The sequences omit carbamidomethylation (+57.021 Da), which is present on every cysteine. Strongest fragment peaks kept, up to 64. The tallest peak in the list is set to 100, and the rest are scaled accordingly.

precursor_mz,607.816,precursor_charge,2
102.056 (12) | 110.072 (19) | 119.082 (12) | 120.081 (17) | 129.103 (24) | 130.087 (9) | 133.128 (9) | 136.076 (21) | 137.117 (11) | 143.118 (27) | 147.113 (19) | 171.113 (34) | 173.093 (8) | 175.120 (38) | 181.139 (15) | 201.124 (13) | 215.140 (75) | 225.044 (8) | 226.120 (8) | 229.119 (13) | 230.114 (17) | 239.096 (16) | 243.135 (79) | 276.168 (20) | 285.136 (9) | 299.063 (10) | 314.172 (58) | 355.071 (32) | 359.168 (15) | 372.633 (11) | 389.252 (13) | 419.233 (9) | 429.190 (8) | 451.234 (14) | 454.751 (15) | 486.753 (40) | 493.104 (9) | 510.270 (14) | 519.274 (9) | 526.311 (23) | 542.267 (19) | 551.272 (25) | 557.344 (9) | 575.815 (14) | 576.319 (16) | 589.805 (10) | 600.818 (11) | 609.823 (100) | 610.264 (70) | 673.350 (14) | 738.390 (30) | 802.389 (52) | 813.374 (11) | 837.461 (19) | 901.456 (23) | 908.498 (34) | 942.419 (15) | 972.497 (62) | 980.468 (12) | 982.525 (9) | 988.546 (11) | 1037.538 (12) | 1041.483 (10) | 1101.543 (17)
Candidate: IEAVEM[Oxidation]HLTR
Conf.: almost certain, 99%
Modifications: oxidation on M6; Formula: C51H87N15O17S; Matched intensity: 60%; Backbone bonds with an ion: 9 of 9; Residues whose order the peaks leave open: none
Fragment matches: b2+ (243.135) | a2+ (215.140) | y8+ (972.497) | b3+ (314.172) | y6+ (802.389) | y8++ (486.753) | y1+ (175.120) | y8-CH4SO+ (908.498) | internal-AV (171.113) | y6-CH4SO+ (738.390) | internal-AV-CO (143.118) | y9++ (551.272) | y7+ (901.456) | y4+ (526.311) | y2+ (276.168) | y9-H2O++ (542.267) | imm(H) (110.072) | y7-CH4SO+ (837.461) | y9+ (1101.543) | parent-CH4SO++ isotope (576.319) | y8-CH4SO++ (454.751) | parent-CH4SO++ (575.815) | y7++ (451.234) | y5+ (673.350) | internal-VE-CO (201.124) | y3+ (389.252) | internal-VE (229.119) | y9-CH4SO+ (1037.538) | imm(E) (102.056) | y9-CH4SO++ (519.274) | y7-CH4SO++ (419.233)

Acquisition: Sample from Homo sapiens. The proteins were cleaved with trypsin. MS2 fragmentation method: HCD.